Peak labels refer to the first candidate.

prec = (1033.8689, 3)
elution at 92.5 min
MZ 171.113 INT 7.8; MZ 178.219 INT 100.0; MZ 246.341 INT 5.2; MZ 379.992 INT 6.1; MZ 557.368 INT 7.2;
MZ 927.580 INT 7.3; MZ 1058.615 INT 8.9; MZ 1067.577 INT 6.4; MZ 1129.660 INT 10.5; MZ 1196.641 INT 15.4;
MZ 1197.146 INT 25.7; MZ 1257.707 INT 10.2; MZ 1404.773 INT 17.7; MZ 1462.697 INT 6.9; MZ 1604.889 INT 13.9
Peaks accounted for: 171.113 b2 | 557.368 y5 | 927.580 y7 | 1058.615 y8 | 1129.660 y9 | 1196.641 y20^2 | 1197.146 y20^2+i | 1257.707 y10 | 1404.773 y11 | 1604.889 y13
Peptide call: AVTGYTDPYTGQQISLFQAMQK(gg)GLIVR [0.90]
Modifications: a diglycine remnant of ubiquitin on K22 | Chemical formula: C138H219N37O42S | Calculated mass: 3098.5859 Da | Error: -0.3 ppm | Intensity explained: 50% | Bond coverage: 9 of 26 | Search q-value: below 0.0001 | From protein: Epiplakin (EPPK1, P58107) | Protein's organism: Homo sapiens | Neutral mass: 3098.585 Da | Residues the ladder does not order: A1-V2, T3-D7, P8-I14, S15-L16, Q21-K22, G23-R27

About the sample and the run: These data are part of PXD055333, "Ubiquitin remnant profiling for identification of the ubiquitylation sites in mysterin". Sample from Homo sapiens. Conditions of this sample: strain: HEK293T; material: cells; genotype: mysterin RING finger mutant (H4014N) overexpression; extract: K-ε-GG ubiquitin remnant peptide enrichment. Digestion: trypsin. For these measurements the instrument was Orbitrap Fusion Lumos and fragmentation was done by HCD.